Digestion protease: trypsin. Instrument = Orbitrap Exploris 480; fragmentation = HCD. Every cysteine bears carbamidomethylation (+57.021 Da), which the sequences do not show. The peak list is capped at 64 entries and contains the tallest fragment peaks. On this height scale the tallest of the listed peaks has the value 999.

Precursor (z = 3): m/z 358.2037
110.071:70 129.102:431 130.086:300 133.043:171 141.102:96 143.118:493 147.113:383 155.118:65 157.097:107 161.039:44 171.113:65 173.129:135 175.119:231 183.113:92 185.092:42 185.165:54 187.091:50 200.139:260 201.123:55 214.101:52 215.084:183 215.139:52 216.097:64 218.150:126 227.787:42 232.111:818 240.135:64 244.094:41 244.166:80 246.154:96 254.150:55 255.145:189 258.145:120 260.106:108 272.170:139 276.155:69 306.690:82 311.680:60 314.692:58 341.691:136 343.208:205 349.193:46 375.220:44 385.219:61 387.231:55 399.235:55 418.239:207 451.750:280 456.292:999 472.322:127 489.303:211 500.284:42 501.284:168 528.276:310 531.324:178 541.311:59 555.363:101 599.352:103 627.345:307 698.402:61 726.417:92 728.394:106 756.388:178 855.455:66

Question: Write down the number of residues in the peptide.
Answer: It has 9 residues.

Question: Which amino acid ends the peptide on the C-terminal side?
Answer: Lysine, K.

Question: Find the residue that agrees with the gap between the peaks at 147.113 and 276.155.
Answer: The two peaks differ by 129.042; this matches glutamate (E), residue mass 129.043.

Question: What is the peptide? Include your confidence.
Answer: AVERLEVEK
Conf.: confident

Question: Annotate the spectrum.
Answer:
mz,ion
129.102,y1-H2O
130.086,y1-NH3
143.118,a2
147.113,y1
171.113,b2
258.145,y2-H2O
276.155,y2
375.220,y3
385.219,int VER
387.231,y6²⁺
399.235,int ERL
451.750,y7²⁺
501.284,y8²⁺
528.276,int ERLE